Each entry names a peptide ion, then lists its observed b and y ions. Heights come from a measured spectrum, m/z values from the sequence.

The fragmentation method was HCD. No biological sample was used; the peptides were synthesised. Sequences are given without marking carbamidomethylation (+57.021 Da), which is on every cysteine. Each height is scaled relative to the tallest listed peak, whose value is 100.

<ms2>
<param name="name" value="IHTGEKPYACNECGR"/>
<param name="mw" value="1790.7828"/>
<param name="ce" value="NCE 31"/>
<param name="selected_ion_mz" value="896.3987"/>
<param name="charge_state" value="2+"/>
<masses>175.12 232.14 251.15 352.20 392.17 409.22 521.21 538.26 563.72 627.77 635.26 666.36 720.80 771.33 795.29 809.34 839.86 866.32 926.47 997.51 1029.39 1126.44 1254.54 1383.58 1400.63 1440.60 1541.65</masses>
<heights>1 2 42 16 6 2 1 15 3 5 2 17 3 36 6 1 36 8 2 2 5 100 17 4 2 21 29</heights>
<assignment>"y1" "y2" "b2" "b3" "y3" "b4" "y4" "b5" "y9++" "y10++" "y5" "b6" "y12++" "y13++" "y6" "b14++" "y14++" "y7" "b8" "b9" "y8" "y9" "y10" "y11" "b12" "y12" "y13"</assignment>
</ms2>

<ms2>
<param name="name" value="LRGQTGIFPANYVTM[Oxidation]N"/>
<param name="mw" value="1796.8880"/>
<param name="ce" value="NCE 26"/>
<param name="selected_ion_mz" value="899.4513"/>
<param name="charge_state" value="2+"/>
<masses>133.06 270.19 280.10 327.21 381.14 455.27 480.21 485.78 521.30 556.32 578.32 613.34 643.28 659.85 709.38 726.43 757.32 759.91 828.36 833.42 873.49 925.41 970.55 1041.58 1072.48 1155.63 1242.58 1318.69 1343.63 1417.76 1518.81 1528.71</masses>
<heights>1 3 34 1 69 5 11 1 1 5 6 3 8 22 7 41 4 9 1 6 100 46 2 11 18 16 1 17 1 54 15 1</heights>
<assignment>"y1" "b2" "y2" "b3" "y3" "b4" "y4" "b9++" "b10++" "b5" "b11++" "b6" "y5" "b12++" "b13++" "b7" "y6" "b14++" "y7" "b15++" "b8" "y8" "b9" "b10" "y9" "b11" "y11" "b12" "y12" "b13" "b14" "y14"</assignment>
</ms2>

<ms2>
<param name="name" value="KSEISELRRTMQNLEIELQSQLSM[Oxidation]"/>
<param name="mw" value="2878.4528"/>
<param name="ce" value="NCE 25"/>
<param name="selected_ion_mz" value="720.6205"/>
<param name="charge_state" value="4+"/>
<masses>166.05 173.09 253.09 366.17 494.23 581.26 643.68 686.69 724.39 767.07 796.08 838.77 876.47 905.48 965.01 1029.54 1086.08 1150.11 1193.62 1257.65</masses>
<heights>100 3 88 23 5 7 9 24 16 33 20 47 45 38 6 11 10 8 5 6</heights>
<assignment>"y1" "b3++" "y2" "y3" "y4" "y5" "b16+++" "b17+++" "b18+++" "b19+++" "b20+++" "b21+++" "b22+++" "b23+++" "b16++" "b17++" "b18++" "b19++" "b20++" "b21++"</assignment>
</ms2>

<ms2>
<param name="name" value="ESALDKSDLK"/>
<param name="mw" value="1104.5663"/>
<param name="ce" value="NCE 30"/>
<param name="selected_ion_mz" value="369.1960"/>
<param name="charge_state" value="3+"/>
<masses>147.11 260.20 295.68 353.19 375.22 409.73 445.25 462.26 488.77 590.35 705.38 818.46</masses>
<heights>58 100 11 24 10 30 12 38 3 22 40 5</heights>
<assignment>"y1" "y2" "y5++" "y6++" "y3" "y7++" "y8++" "y4" "y9++" "y5" "y6" "y7"</assignment>
</ms2>

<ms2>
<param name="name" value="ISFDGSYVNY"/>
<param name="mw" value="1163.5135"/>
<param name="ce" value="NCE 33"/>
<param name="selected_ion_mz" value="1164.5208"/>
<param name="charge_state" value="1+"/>
<masses>182.08 201.12 296.12 348.19 463.22 520.24 607.27 770.34 869.40 983.45</masses>
<heights>16 64 100 11 58 24 36 35 13 6</heights>
<assignment>"y1" "b2" "y2" "b3" "b4" "b5" "b6" "b7" "b8" "b9"</assignment>
</ms2>

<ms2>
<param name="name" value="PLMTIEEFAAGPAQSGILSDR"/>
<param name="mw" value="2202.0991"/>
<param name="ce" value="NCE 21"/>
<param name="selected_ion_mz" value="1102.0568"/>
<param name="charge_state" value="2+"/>
<masses>175.12 211.14 290.15 342.18 377.18 443.23 490.26 556.32 660.37 685.36 747.40 814.40 875.46 946.50 961.47 996.99 1032.51 1043.55 1100.57 1160.57 1171.61 1242.64 1328.66 1389.71 1456.71 1518.75 1543.75 1647.80 1713.85 1760.88</masses>
<heights>6 4 4 5 18 8 20 12 8 13 16 18 6 2 20 4 35 49 100 24 47 26 3 16 5 9 2 10 3 3</heights>
<assignment>"y1" "b2" "y2" "b3" "y3" "b4" "y4" "b5" "y6" "b6" "y7" "b7" "y8" "y9" "b8" "y19++" "b9" "y10" "y11" "b11" "y12" "y13" "b13" "y14" "b14" "y15" "b15" "y16" "b17" "y17"</assignment>
</ms2>

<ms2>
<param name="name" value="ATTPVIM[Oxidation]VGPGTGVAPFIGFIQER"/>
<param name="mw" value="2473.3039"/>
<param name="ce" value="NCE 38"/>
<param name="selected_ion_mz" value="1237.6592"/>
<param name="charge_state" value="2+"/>
<masses>173.09 175.12 274.14 304.16 371.19 432.22 470.26 545.30 583.34 692.37 730.38 749.39 829.45 862.48 1009.55 1106.60 1177.64 1276.70 1333.73 1434.77 1491.80 1588.85 1645.87 1744.94</masses>
<heights>2 42 2 10 6 24 13 19 2 15 5 57 2 20 7 100 60 13 41 16 10 60 88 27</heights>
<assignment>"b2" "y1" "b3" "y2" "b4" "y3" "b5" "y4" "b6" "y5" "b7" "y6" "b8" "y7" "y8" "y9" "y10" "y11" "y12" "y13" "y14" "y15" "y16" "y17"</assignment>
</ms2>

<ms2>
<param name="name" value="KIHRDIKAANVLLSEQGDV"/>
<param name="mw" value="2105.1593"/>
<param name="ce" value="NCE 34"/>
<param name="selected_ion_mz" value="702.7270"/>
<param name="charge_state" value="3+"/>
<masses>118.09 233.11 242.19 290.13 325.69 379.25 418.19 446.28 481.80 517.32 535.35 574.34 623.87 634.27 650.37 680.41 736.96 763.46 780.47 844.99 891.55 909.02 937.53 962.59 995.05 1033.63 1147.67 1246.74 1359.82</masses>
<heights>69 52 6 10 3 5 12 6 7 8 5 29 77 2 33 100 59 21 31 23 15 8 6 7 11 6 6 3 2</heights>
<assignment>"y1" "y2" "b2" "y3" "b5++" "b3" "y4" "b7++" "b8++" "b9++" "b4" "b10++" "b11++" "y6" "b5" "b12++" "b13++" "b6" "b14++" "b15++" "b7" "b16++" "b17++" "b8" "b18++" "b9" "b10" "b11" "b12"</assignment>
</ms2>

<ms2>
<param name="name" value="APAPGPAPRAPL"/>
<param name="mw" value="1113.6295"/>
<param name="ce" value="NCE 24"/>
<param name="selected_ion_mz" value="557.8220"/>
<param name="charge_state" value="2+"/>
<masses>169.10 229.15 240.13 300.19 337.19 361.22 389.73 394.21 408.23 438.26 443.75 473.78 492.27 522.30 553.35 562.30 624.38 721.44 778.46 815.45 875.51 886.49 946.55</masses>
<heights>12 2 17 1 2 5 2 5 1 100 1 23 1 11 6 2 1 7 6 1 27 1 10</heights>
<assignment>"b2" "y2" "b3" "y3" "b4" "y7++" "y8++" "b5" "b9++" "y9++" "b10++" "y10++" "b11++" "y11++" "y5" "b7" "y6" "y7" "y8" "b9" "y9" "b10" "y10"</assignment>
</ms2>

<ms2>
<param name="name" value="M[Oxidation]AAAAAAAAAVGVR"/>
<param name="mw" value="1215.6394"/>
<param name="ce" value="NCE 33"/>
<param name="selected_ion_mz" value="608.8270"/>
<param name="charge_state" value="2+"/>
<masses>175.12 219.08 290.12 331.21 361.15 430.28 432.19 501.31 503.23 572.35 574.27 643.39 714.43 785.46 856.50 927.54 998.57 1069.61</masses>
<heights>35 100 64 8 27 5 17 8 6 20 6 33 49 78 79 84 41 9</heights>
<assignment>"y1" "b2" "b3" "y3" "b4" "y4" "b5" "y5" "b6" "y6" "b7" "y7" "y8" "y9" "y10" "y11" "y12" "y13"</assignment>
</ms2>

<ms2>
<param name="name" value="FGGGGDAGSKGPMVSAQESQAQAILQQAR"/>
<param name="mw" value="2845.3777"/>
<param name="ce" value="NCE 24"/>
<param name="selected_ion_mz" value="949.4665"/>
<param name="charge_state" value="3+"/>
<masses>175.12 205.10 246.16 262.12 319.14 374.21 376.16 464.27 491.19 499.79 502.27 560.25 562.23 563.82 607.34 609.78 615.36 619.25 653.30 671.86 688.82 706.28 728.44 735.89 752.85 771.41 799.48 814.92 817.37 834.37 860.88 891.40 924.91 927.54 960.43 978.50 998.57 1007.01 1024.46 1059.98 1071.06 1114.58 1116.52 1119.49 1126.63 1143.09 1173.06 1178.61 1213.66 1218.56 1236.12 1237.09 1264.63 1301.12 1305.59 1336.64 1342.71 1376.63 1470.77 1504.68 1541.80 1628.84 1633.73 1720.76 1848.82 1919.86</masses>
<heights>16 2 21 2 2 37 2 4 11 2 63 2 9 2 6 8 100 5 4 2 7 4 64 8 25 3 73 5 33 14 15 7 26 83 34 3 78 3 23 40 2 3 24 12 22 6 9 7 42 30 2 7 2 4 8 3 20 13 8 9 2 5 6 3 2 2</heights>
<assignment>"y1" "b2" "y2" "b3" "b4" "y3" "b5" "y8++" "b6" "y9++" "y4" "b13++" "b7" "y10++" "y11++" "b14++" "y5" "b8" "b15++" "y12++" "b16++" "b9" "y6" "y13++" "b17++" "y14++" "y7" "y15++" "b18++" "b10" "b19++" "b11" "b20++" "y8" "b21++" "y18++" "y9" "y19++" "b22++" "b23++" "y20++" "y21++" "b24++" "b13" "y10" "y22++" "b25++" "y23++" "y11" "b14" "y24++" "b26++" "y25++" "b27++" "b15" "b28++" "y12" "b16" "y13" "b17" "y14" "y15" "b18" "b19" "b20" "b21"</assignment>
</ms2>

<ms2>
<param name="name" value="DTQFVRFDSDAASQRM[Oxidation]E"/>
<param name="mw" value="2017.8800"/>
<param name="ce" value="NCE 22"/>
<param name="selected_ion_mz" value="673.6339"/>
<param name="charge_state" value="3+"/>
<masses>148.06 217.08 290.13 295.10 333.65 345.14 369.17 374.19 404.68 451.20 462.20 492.21 505.24 505.71 548.76 563.23 579.26 591.28 606.27 636.76 641.79 666.29 677.31 714.81 720.82 737.32 747.38 764.35 808.36 837.88 862.90 894.45 901.91 923.39 1009.47 1010.42 1096.51 1125.45 1211.53 1282.57 1353.61</masses>
<heights>24 20 3 6 22 17 21 3 12 18 4 16 7 5 5 1 27 9 39 3 56 100 31 27 6 51 5 34 13 59 9 3 31 6 6 5 4 1 9 7 4</heights>
<assignment>"y1" "b2" "y4++" "y2" "y5++" "b3" "y6++" "b6++" "y7++" "y3" "y8++" "b4" "b8++" "y9++" "b9++" "y10++" "y4" "b5" "b10++" "y11++" "b11++" "y5" "b12++" "y12++" "b13++" "y6" "b6" "y13++" "y7" "y14++" "b15++" "b7" "y15++" "y8" "b8" "y9" "b9" "y10" "b10" "b11" "b12"</assignment>
</ms2>

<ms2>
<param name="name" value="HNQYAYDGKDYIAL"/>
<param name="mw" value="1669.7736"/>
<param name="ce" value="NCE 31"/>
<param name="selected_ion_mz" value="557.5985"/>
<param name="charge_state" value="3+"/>
<masses>132.10 203.14 252.11 272.12 307.64 380.17 543.23 596.75 614.27 734.83 777.33 779.43 892.36 894.46 949.38 1057.52 1077.47 1192.50</masses>
<heights>100 64 26 6 3 35 34 42 65 18 23 8 23 7 9 5 7 7</heights>
<assignment>"y1" "y2" "b2" "b4++" "b5++" "b3" "b4" "b10++" "b5" "b12++" "b6" "y7" "b7" "y8" "b8" "y9" "b9" "b10"</assignment>
</ms2>

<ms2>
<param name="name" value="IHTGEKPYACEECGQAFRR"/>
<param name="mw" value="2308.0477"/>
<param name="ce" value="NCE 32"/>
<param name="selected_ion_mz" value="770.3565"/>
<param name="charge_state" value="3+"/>
<masses>175.12 251.15 352.20 822.36 886.40 950.93 979.44 1029.96</masses>
<heights>9 42 6 53 19 7 41 100</heights>
<assignment>"y1" "b2" "b3" "y13++" "y14++" "y15++" "y16++" "y17++"</assignment>
</ms2>